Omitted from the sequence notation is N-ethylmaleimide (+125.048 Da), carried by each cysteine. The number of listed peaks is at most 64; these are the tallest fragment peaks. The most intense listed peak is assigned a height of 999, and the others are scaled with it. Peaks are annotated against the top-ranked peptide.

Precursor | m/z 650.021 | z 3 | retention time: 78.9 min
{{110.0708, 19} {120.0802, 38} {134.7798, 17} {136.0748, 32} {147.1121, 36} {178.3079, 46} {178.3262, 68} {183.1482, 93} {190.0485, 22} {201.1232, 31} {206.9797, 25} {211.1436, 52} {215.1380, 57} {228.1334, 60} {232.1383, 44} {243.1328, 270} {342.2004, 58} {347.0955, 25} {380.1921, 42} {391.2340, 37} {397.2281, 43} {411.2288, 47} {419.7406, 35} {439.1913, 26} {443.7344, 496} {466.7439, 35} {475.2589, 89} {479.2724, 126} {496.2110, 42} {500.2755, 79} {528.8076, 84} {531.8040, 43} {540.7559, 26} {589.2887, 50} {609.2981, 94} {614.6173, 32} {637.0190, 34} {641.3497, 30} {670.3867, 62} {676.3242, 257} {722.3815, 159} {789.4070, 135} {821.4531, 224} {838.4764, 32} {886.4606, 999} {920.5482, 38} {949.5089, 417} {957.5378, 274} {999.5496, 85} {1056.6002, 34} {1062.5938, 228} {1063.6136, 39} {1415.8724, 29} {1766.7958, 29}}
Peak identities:
232.1383,y2 +GR
589.2887,y5 +DEI
676.3242,y6 +S
789.4070,y7 +L
886.4606,y8 +P
443.7344,y8++
999.5496,y9 +L
500.2755,y9++
670.3867,y12++ +IVQ
439.1913,b4
496.2110,b5 +G
609.2981,b6 +I
722.3815,b7 +I
821.4531,b8 +V
411.2288,b8++
949.5089,b9 +Q
475.2589,b9++
1062.5938,b10 +L
531.8040,b10++
466.7439,b9-NH3++
183.1482,int. LP-CO
201.1232,int. LS
211.1436,int. LP
215.1380,int. EI-CO
228.1334,int. VQ
243.1328,int. EI
110.0708,H immonium
Best hit: SDVHGIIVQLPLSDEIGR - 99%
Mods: none
Bond coverage: 11 of 17
Observed mass: 1947.041 Da
Order not shown by the fragments: S1-H4, D14-I16, G17-R18

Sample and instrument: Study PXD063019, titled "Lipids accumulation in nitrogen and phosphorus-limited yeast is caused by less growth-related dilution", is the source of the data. Organisms in this study: Yarrowia lipolytica and Rhodotorula toruloides. Sample conditions: strain: IFO0880; material: cells; method: label-free data-dependent acquisition, Orbitrap Fusion Lumos. The sample was digested using trypsin. Method used for fragmentation: HCD.